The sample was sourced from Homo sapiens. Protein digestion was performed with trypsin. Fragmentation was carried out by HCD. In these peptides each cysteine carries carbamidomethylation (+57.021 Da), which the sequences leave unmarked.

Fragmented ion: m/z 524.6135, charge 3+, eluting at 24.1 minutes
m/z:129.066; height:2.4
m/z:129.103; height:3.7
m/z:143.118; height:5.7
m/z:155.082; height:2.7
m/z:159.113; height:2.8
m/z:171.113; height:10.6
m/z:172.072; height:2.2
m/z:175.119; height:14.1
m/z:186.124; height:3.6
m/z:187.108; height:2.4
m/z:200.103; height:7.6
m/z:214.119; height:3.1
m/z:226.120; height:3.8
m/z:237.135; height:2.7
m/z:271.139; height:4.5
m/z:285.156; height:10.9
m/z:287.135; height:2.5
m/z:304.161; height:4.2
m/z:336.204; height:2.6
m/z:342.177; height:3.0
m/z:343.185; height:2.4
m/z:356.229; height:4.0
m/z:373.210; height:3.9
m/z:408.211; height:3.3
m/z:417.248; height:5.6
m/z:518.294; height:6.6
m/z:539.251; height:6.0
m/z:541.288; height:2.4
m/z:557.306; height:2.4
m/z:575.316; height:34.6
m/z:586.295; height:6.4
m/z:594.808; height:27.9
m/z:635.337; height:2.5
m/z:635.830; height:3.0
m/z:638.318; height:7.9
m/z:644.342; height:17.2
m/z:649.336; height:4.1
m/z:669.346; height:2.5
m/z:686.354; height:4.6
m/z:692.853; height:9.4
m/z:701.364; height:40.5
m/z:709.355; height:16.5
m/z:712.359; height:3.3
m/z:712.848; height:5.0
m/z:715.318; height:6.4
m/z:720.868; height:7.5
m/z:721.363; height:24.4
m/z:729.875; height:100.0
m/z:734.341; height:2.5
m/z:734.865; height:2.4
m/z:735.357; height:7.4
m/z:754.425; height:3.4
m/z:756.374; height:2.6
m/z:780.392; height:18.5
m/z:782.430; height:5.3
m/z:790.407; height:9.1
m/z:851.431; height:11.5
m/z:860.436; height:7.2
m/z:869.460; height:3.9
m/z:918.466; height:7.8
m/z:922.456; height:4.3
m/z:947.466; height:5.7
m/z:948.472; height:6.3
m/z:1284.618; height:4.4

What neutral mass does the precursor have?
1570.819 Da, which is the difference m/z − 1.00728 multiplied by 3.

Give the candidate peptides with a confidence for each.
- LGNVNRGASQGTIER (prob. 99%)

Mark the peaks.
175.119  y(1)
304.161  y(2)
417.248  y(3)
518.294  y(4)
575.316  y(5)
790.407  y(7)
918.466  y(9)
594.808  y(11)++
644.342  y(12)++
701.364  y(13)++
729.875  y(14)++
171.113  b(2)
285.156  b(3)
782.430  b(8)
869.460  b(9)
287.135  y(2)-NH3
557.306  y(5)-H2O
686.354  y(6)-NH3
343.185  y(6)-H2O++
586.295  y(11)-NH3++
635.337  y(12)-H2O++
635.830  y(12)-NH3++
692.853  y(13)-NH3++
720.868  y(14)-H2O++
721.363  y(14)-NH3++
143.118  a(2)
129.066  GA internal
172.072  GN internal
186.124  NV-CO internal
214.119  NV internal
271.139  GNV internal